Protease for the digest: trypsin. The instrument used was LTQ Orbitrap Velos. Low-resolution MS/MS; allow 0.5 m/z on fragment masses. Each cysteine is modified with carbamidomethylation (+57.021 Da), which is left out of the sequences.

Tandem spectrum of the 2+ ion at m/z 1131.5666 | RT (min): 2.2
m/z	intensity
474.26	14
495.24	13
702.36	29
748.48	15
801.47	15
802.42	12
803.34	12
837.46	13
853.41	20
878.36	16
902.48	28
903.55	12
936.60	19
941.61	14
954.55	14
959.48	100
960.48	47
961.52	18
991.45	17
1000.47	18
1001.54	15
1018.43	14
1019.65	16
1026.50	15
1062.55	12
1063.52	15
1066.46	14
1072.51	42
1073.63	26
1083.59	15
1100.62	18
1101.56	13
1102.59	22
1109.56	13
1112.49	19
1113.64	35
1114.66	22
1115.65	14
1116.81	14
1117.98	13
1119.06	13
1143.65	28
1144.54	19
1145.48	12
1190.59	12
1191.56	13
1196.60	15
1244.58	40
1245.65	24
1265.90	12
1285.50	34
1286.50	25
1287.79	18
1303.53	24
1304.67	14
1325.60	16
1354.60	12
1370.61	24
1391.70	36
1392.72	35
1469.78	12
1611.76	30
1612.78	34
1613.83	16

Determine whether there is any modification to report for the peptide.
No modifications to list.

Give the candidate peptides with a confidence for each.
1. GTDYTIGYFTALGTVVEAIDR (0.99)

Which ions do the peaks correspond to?
474.26 y4+, 702.36 y6+, 801.47 y7+, 853.41 b8-H2O+, 902.48 y8+, 903.55 y8+ isotope, 959.48 y9+, 960.48 y9+ isotope, 1000.47 b9-H2O+, 1001.54 b9-H2O+ isotope, 1018.43 b9+, 1072.51 y10+, 1073.63 y10+ isotope, 1143.65 y11+, 1144.54 y11+ isotope, 1190.59 b11+, 1244.58 y12+, 1245.65 y12+ isotope, 1285.50 b12-H2O+, 1286.50 b12-H2O+ isotope, 1303.53 b12+, 1304.67 b12+ isotope, 1391.70 y13+, 1392.72 y13+ isotope, 1611.76 y15+, 1612.78 y15+ isotope

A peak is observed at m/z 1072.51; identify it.
The peak at m/z 1072.51 is y10+: the last 10 residues (LGTVVEAIDR), charge 1+.

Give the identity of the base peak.
The signal at m/z 959.48 corresponds to y9+, namely the last 9 residues (GTVVEAIDR), charge 1+.

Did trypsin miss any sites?
Count: 0.